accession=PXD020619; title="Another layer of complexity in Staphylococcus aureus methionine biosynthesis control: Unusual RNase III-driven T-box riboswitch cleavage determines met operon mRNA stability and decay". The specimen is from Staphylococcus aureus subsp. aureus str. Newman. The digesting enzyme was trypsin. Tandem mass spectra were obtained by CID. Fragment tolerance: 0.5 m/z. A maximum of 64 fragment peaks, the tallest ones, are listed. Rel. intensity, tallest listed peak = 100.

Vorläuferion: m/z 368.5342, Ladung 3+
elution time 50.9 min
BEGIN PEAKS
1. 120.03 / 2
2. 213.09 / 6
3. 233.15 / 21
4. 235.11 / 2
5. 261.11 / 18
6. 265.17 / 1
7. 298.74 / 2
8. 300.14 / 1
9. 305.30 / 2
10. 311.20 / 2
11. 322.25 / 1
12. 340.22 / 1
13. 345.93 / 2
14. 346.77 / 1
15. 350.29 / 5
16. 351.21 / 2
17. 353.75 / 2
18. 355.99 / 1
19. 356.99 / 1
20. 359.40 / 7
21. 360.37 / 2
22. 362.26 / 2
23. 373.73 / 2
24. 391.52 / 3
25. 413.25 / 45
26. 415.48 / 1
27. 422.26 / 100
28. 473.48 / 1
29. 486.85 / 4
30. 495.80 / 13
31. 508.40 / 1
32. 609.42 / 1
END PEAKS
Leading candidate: IFPHTPYTK (probable, 90%); MEPILEMIK (outside chance, 5%)
More than one sequence is compatible with the scan.
Mods: none; Monoisotopic mass: 1102.5811 Da; Error: -0.3 ppm; Matched intensity: 80%; Neutral mass: 1102.581 Da; Order not fixed by the main ion series: T5-K9
Peaks accounted for for the leading candidate: 233.15 a2 | 261.11 b2 | 305.30 y5(2+) | 373.73 y6(2+) | 413.25 y7-18(2+) | 422.26 y7(2+) | 486.85 y8-18(2+) | 495.80 y8(2+)